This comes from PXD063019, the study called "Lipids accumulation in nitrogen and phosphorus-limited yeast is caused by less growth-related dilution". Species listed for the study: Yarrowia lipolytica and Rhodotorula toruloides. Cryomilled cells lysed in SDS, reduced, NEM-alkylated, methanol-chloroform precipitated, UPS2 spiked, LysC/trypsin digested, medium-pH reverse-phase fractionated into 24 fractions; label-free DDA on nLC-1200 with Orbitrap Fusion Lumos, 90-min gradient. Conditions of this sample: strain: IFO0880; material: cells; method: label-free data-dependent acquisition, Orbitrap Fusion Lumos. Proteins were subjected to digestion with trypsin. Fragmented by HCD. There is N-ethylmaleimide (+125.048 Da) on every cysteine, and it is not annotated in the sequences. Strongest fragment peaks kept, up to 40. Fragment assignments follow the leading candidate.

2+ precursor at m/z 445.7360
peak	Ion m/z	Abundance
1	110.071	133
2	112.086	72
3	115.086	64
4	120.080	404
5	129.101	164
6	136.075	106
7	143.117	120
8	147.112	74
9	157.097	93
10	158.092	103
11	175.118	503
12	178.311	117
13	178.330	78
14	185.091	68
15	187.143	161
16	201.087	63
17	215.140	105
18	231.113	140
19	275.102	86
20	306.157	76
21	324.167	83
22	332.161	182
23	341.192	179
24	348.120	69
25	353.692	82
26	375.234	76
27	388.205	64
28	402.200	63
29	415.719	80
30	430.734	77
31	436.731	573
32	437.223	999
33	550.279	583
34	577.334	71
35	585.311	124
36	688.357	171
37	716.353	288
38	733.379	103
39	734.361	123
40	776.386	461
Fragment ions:
ion	m/z
p-NH3²⁺	437.22
y4	550.28
p-H2O²⁺	436.73
y1	175.12
y6-NH3	776.39
imm(F)	120.08
b6	716.35
b3	341.19
a6	688.36
b5	585.31
y1-NH3	158.09
a2	157.10
b3-NH3	324.17
y5²⁺	353.69
y2	306.16
imm(R-NH3)	112.09
b2	185.09
y6-H2O²⁺	388.21
Best match: PSRPFMR
Estimated confidence: 80%
Precursor neutral mass: 889.457 Da